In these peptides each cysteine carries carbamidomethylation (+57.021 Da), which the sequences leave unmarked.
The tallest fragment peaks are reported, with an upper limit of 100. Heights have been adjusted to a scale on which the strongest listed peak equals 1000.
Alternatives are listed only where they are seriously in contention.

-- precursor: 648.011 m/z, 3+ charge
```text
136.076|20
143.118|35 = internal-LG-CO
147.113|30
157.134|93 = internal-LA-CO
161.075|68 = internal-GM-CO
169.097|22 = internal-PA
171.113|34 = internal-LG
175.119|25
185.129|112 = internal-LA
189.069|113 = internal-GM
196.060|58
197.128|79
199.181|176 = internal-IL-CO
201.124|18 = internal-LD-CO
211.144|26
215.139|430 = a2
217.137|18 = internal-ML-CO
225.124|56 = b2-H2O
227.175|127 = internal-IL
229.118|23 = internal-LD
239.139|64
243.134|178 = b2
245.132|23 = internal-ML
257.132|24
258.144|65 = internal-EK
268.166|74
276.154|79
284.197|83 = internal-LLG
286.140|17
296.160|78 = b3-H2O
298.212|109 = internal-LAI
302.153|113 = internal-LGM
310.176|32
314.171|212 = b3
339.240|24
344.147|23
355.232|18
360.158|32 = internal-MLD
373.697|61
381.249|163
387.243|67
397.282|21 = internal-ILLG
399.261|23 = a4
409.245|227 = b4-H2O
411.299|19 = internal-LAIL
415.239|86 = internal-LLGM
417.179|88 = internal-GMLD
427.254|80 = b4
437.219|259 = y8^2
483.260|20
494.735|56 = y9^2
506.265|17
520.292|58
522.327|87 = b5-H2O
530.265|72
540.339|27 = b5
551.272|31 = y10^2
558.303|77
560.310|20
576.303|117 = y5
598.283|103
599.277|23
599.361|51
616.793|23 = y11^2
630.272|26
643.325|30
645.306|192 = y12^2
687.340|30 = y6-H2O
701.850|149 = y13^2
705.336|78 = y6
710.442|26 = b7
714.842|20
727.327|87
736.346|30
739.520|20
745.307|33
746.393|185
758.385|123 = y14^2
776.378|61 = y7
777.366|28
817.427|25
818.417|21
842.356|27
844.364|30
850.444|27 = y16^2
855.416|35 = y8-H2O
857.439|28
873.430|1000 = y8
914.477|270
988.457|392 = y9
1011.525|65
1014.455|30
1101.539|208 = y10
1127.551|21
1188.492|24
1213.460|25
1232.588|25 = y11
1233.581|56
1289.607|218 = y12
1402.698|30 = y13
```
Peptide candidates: {"ELAILLGMLDPAEKDEKG": "almost certain"}
Intensity explained: 71%
Bonds covered: 12 of 17
Source protein: Peroxiredoxin-6 (PRDX6, P30041)
Protein positions: 109-126
Taxon: Homo sapiens
Neutral mass: 1941.011 Da

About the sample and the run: Material from Homo sapiens was analysed. Ions fragmented via HCD.